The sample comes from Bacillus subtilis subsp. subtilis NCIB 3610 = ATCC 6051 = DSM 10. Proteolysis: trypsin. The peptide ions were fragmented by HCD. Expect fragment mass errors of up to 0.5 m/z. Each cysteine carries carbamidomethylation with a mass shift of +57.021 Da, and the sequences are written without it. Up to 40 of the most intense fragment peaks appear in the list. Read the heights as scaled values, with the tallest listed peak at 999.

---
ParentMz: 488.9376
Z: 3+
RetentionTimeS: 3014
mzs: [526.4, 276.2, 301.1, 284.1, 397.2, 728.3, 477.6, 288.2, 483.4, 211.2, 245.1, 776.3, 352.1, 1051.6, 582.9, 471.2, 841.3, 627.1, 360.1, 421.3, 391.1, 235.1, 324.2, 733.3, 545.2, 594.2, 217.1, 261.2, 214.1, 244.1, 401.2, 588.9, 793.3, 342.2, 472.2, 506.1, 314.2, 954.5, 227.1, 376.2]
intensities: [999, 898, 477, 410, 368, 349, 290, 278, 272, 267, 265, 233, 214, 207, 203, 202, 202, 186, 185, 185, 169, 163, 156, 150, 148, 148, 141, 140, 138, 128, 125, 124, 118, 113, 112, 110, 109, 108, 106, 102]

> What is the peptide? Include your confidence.
WNIPLLTHVDTR
Posterior probability: 0.99

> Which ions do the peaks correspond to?
- y2, 276.2
- y3, 391.1
- y5 2+, 314.2
- y6, 728.3
- y7, 841.3
- y7 2+, 421.3
- y8, 954.5
- y8 2+, 477.6
- y9, 1051.6
- y9 2+, 526.4
- y10 2+, 582.9
- b2, 301.1
- b2-NH3, 284.1
- b6-H2O 2+, 360.1

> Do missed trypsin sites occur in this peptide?
Zero missed sites.

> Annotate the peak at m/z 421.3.
The m/z 421.3 peak is y7 2+, meaning the last 7 residues (LTHVDTR), charge 2+.